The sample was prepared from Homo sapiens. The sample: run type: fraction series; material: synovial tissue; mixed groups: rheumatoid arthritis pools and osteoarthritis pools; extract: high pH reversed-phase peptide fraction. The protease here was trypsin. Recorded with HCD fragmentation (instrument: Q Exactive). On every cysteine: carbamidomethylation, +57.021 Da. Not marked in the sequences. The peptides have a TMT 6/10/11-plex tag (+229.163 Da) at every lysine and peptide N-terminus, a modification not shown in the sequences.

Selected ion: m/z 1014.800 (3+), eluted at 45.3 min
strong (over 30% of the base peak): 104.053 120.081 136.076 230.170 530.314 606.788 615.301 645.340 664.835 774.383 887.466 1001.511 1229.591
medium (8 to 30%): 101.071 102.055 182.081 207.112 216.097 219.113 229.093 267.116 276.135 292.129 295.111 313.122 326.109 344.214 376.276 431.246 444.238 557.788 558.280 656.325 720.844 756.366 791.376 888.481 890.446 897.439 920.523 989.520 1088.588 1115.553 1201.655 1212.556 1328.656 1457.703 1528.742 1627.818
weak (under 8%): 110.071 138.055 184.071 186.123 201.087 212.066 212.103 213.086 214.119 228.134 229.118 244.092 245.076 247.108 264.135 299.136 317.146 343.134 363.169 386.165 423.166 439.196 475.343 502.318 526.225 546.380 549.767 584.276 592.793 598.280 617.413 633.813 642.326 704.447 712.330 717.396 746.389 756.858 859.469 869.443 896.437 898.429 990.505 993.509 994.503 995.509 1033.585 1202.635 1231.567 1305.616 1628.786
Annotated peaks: 182.081 [y1 +Y]; 313.122 [y2 +M]; 344.214 [b1 +N]; 431.246 [b2 +S]; 530.314 [b3 +V]; 645.340 [b4 +D]; 774.383 [b5 +E]; 887.466 [b6 +L]; 1001.511 [b7 +N]; 1115.553 [b8 +N]; 1229.591 [b9 +N]; 1328.656 [b10 +V]; 1457.703 [b11 +E]; 1528.742 [b12 +A]; 1627.818 [b13 +V]; 295.111 [y2-H2O]; 756.366 [b5-H2O]; 502.318 [a3]; 746.389 [a5]; 859.469 [a6]; 186.123 [int NV-CO]; 201.087 [int EA]; 214.119 [int NV]; 216.097 [int SQ]; 228.134 [int LN]; 229.093 [int NN]; 229.118 [int VE]; 245.076 [int DE]; 264.135 [int QY-CO]; 276.135 [int FQ]; 292.129 [int QY]; 299.136 [int SQT-H2O]; 317.146 [int SQT]; 343.134 [int NNN]; 363.169 [int SFQ]; 439.196 [int FQY]; 101.071 [imm. Q]; 102.055 [imm. E]; 104.053 [imm. M]; 120.081 [imm. F]; 136.076 [imm. Y]; 230.170 [cleaved tag]
Match: NSVDELNNNVEAVSQTSSSSFQYMY (firm)
Mods: only the fixed ones | Elemental formula: C126[13C]4H197N32[15N]O49S | Theoretical neutral mass: 3041.3763 Da | Explained intensity: 56% | Bonds covered: 15 of 24 | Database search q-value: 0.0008 | Source protein: Fibrinogen beta chain (FGB, P02675) | Peptide ends: one end was not made by the enzyme